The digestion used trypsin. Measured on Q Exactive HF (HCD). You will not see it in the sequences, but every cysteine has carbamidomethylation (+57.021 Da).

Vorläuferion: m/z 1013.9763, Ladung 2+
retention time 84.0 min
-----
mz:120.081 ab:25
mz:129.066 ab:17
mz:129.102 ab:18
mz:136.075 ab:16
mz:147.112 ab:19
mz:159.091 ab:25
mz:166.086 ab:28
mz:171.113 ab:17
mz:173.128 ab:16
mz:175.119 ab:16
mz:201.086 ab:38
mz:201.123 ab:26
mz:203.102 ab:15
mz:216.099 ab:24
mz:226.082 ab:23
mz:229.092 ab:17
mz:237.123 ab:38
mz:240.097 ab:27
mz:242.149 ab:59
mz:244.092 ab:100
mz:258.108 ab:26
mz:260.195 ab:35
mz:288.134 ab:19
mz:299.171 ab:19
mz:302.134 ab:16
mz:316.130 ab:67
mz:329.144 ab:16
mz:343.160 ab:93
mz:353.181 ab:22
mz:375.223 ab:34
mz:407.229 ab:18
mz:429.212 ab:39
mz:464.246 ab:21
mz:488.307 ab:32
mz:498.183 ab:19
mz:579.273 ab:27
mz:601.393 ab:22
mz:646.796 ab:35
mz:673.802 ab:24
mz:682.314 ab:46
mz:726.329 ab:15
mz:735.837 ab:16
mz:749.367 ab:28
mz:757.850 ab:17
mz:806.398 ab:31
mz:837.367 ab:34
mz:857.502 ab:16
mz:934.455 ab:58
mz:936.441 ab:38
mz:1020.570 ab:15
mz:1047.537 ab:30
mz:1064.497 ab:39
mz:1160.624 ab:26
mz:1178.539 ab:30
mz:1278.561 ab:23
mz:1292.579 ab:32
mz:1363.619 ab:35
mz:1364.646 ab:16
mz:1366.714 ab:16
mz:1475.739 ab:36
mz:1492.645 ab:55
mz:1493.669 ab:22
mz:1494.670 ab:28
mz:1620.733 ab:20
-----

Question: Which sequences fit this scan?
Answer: NEVLEDHVQNNAEQLGAF, 0.99

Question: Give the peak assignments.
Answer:
244.092: b2
343.160: b3
242.149: internal-LGA
682.314: b12^2
1064.497: b9
936.441: b8
237.123: y2
1363.619: b12
646.796: b11^2
837.367: b7
1292.579: b11
1178.539: b10
166.086: y1
120.081: imm F
216.099: a2
673.802: b12-NH3^2
226.082: b2-H2O
1620.733: b14
299.171: internal-QLG
407.229: y4
329.144: internal-AEQ

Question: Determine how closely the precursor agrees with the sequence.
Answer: m/z (calc) = 1013.9769; error = -0.6 ppm.

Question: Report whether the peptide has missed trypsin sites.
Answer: None were missed.

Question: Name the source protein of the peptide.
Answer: Conserved oligomeric Golgi complex subunit 3 (COG3, Q96JB2), residues 432 to 449.